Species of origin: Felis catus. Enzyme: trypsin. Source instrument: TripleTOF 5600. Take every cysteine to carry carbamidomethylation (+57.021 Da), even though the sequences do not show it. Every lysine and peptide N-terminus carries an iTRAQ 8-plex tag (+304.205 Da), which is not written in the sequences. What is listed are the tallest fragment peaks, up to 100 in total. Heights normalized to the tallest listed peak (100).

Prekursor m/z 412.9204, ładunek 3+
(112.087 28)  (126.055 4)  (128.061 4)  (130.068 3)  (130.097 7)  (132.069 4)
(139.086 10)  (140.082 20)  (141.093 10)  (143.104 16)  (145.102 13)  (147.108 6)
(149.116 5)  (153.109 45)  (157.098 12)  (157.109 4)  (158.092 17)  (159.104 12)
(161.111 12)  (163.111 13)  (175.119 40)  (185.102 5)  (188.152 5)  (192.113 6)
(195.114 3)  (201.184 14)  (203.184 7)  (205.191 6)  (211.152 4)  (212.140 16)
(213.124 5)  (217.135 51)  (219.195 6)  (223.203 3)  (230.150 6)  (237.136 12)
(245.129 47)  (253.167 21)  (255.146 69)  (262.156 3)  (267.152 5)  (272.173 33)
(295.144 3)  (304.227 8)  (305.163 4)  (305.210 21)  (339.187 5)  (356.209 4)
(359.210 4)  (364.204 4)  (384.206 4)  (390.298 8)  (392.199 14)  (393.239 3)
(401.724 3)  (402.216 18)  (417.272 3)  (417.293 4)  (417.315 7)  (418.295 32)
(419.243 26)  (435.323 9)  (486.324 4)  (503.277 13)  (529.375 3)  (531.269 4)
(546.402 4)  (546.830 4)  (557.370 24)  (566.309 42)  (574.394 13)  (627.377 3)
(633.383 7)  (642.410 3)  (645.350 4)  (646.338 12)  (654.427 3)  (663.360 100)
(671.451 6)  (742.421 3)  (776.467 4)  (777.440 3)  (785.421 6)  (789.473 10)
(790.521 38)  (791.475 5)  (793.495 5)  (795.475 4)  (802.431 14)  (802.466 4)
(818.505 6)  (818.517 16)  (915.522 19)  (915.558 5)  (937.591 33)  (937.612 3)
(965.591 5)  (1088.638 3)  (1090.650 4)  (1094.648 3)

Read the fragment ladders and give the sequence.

Charge 3+ and m/z 412.9204 put the neutral mass of the precursor at 1235.739 Da.

In the y series, reading runs from the C-terminus and begins at water plus a proton (19.018):
y1 175.119: +156.101 = R
y2 272.173: +97.054 = P
y3 419.243: +147.070 = F
y4 566.309: +147.066 = F
y5 663.360: +97.051 = P
Gap between the last y ion and the whole peptide (MH+): 573.39 = a gap, perhaps L/I + R, after taking off the terminal +304.21

The b series is read from the N-terminus and starts from a proton (1.007):
b1 418.295: +417.288 = L/I with the terminal +304.21
b2 574.394: +156.099 = R
b3 671.451: +97.057 = P
b4 818.517: +147.066 = F
b5 965.591: +147.074 = F
Between the last b ion and the whole peptide (MH+ - H2O): 253.15 = a gap, perhaps P + R

The peptide matched here is IRPFFPR; its mass is calculated as 1235.745 Da. Note that the steps do not separate L from I.

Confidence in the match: 99%
Peak assignments: Imm-R-NH3 = 112.087, y1-H2O = 157.109, y1-NH3 = 158.092, y1 = 175.119, y2-NH3 = 255.146, y2 = 272.173, intact tag = 305.210, a1 = 390.298, int PFF = 392.199, y6-NH3^2 = 401.724, y3-NH3 = 402.216, b1 = 418.295, y3 = 419.243, a2 = 546.402, b2-NH3 = 557.370, y4 = 566.309, b2 = 574.394, y5-NH3 = 646.338, b3-NH3 = 654.427, y5 = 663.360, b3 = 671.451, a4 = 790.521, y6-NH3 = 802.431, b4 = 818.517, a5 = 937.591, b5 = 965.591